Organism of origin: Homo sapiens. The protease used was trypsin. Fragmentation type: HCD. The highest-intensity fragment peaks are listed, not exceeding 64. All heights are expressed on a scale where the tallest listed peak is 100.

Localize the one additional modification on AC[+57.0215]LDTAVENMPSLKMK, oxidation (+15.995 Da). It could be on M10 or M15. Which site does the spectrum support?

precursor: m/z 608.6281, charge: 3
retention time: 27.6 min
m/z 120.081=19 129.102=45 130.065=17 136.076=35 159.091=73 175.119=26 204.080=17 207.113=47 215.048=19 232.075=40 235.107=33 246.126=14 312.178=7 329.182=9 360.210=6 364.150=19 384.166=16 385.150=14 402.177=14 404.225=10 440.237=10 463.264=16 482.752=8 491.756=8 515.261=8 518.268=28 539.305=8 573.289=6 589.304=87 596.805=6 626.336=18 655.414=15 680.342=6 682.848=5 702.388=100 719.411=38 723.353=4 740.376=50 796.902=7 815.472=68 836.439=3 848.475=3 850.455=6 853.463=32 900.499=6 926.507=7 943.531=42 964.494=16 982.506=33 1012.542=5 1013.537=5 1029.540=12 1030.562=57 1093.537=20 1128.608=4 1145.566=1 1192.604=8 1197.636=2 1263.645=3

Ion(s) y6++ at 360.210 and y6 at 719.411: match for M15, no match for M10. The modification is located at M15, i.e. AC[+57.0215]LDTAVENMPSLKM[+15.9949]K.

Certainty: very strong
Interpreted peaks:
y1-H2O: 129.102
a2: 204.080
b2: 232.075
y6++: 360.210
y8++: 482.752
y10++: 596.805
y6-CH4SO: 655.414
y12++: 682.848
y6-NH3: 702.388
y6: 719.411
y14++: 796.902
y7: 850.455
y8-CH4SO: 900.499
y8: 964.494
y9-CH4SO: 1029.540
y9: 1093.537
y10-CH4SO: 1128.608
y10: 1192.604
y11: 1263.645